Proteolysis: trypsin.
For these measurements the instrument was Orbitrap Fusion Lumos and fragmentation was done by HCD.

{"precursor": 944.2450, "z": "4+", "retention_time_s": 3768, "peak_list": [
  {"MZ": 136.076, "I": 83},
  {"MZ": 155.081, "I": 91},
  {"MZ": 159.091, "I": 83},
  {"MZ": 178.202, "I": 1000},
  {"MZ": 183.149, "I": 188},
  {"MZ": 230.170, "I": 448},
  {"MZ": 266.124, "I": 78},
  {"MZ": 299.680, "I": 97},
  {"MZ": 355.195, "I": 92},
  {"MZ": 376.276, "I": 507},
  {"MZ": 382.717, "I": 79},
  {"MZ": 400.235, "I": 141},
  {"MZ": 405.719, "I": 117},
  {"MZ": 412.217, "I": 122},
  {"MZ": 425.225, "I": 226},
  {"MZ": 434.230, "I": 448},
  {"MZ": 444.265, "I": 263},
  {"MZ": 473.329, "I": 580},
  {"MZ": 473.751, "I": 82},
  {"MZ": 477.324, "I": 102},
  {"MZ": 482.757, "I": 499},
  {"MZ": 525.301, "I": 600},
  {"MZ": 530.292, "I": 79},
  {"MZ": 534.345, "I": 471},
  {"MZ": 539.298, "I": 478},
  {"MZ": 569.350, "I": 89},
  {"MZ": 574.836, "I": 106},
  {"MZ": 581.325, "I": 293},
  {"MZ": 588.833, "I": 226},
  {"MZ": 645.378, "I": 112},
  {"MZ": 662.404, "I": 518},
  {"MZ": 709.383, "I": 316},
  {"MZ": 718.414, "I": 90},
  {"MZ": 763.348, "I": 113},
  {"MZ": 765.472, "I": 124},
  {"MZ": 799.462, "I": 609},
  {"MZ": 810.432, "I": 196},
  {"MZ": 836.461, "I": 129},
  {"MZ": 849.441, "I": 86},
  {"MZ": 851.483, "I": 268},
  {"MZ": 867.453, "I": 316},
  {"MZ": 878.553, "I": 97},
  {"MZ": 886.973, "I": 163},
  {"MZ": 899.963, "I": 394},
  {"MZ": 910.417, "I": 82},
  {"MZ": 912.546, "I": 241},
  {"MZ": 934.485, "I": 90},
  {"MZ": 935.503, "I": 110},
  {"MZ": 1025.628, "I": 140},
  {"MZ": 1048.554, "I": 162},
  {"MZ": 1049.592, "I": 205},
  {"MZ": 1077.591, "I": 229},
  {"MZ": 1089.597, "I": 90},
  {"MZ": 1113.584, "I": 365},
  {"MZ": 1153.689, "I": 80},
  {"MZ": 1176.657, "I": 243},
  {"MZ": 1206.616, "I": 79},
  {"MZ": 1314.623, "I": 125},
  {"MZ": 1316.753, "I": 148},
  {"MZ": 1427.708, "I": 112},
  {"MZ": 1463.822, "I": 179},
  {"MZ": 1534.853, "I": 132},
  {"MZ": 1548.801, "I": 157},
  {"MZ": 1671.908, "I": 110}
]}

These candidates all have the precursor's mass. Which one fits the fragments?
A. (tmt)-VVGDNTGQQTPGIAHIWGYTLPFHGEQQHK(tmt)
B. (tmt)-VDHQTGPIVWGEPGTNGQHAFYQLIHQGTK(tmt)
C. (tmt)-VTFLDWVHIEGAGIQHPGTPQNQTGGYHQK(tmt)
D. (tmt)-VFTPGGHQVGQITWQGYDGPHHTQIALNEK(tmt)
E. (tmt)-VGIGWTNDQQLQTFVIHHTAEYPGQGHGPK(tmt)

B, peptide (tmt)-VDHQTGPIVWGEPGTNGQHAFYQLIHQGTK(tmt).

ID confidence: high, 99%
Fragment assignments: 136.08 -> imm. Y; 155.08 -> internal GP; 159.09 -> imm. W; 230.17 -> whole tag; 266.12 -> internal HQ; 355.20 -> b4^2; 376.28 -> y1; 400.24 -> y5^2; 405.72 -> b5^2; 425.23 -> b6-18^2; 434.23 -> b6^2; 444.27 -> b2; 473.75 -> b7-18^2; 477.32 -> y2; 482.76 -> b7^2; 530.29 -> b8-18^2; 534.35 -> y3; 539.30 -> b8^2; 581.33 -> b3; 588.83 -> b9^2; 645.38 -> y4-17; 662.40 -> y4; 709.38 -> b4; 799.46 -> y5; 810.43 -> b5; 836.46 -> y12^2; 849.44 -> b6-18; 867.45 -> b6; 912.55 -> y6; 1025.63 -> y7; 1049.59 -> a8; 1077.59 -> b8; 1113.58 -> y18^2; 1153.69 -> y8; 1176.66 -> b9; 1206.62 -> y20^2; 1316.75 -> y9; 1463.82 -> y10; 1534.85 -> y11; 1548.80 -> b12; 1671.91 -> y12